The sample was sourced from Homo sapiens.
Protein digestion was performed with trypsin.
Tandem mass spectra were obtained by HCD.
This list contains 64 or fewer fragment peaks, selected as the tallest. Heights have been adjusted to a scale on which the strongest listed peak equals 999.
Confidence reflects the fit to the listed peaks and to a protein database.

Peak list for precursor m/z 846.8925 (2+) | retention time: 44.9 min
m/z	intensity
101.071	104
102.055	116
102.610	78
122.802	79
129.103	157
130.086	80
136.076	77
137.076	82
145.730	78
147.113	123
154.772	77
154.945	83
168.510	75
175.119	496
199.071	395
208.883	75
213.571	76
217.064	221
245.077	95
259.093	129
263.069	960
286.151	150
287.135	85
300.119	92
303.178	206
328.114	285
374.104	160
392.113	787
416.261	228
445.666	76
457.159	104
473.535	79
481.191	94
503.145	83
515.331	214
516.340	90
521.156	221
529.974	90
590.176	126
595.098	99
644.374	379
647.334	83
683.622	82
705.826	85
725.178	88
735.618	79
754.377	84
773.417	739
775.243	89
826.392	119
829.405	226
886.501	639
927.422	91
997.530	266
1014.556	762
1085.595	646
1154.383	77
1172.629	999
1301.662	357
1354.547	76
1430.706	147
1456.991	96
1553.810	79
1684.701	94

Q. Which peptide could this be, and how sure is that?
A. M[+15.9949]DEESAQIEEVLQR
Confidence: secure, 99%
Alternatives: none found

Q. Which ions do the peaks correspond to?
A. 1172.629 [y(10)], 263.069 [b(2)], 392.113 [b(3)], 1014.556 [y(8)], 773.417 [y(6)], 1085.595 [y(9)], 886.501 [y(7)], 175.119 [y(1)], 199.071 [b(2)-CH4SO], 644.374 [y(5)], 1301.662 [y(11)], 328.114 [b(3)-CH4SO], 997.530 [y(8)-NH3], 416.261 [y(3)], 521.156 [b(4)], 515.331 [y(4)], 303.178 [y(2)], 374.104 [b(3)-H2O], 286.151 [y(2)-NH3], 1430.706 [y(12)], 259.093 [internal EE], 590.176 [b(5)-H2O], 102.055 [immonium E], 101.071 [immonium Q], 457.159 [b(4)-CH4SO], 245.077 [internal DE], 287.135 [internal SAQ], 503.145 [b(4)-H2O]

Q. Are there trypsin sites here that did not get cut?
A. Zero.

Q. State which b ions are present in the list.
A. b2, b3 and b4.

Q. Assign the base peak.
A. m/z 1172.629 is identified as y(10), representing the last 10 residues (SAQIEEVLQR), charge 1+.

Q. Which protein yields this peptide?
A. Utrophin (UTRN, P46939), residues 1802 to 1815.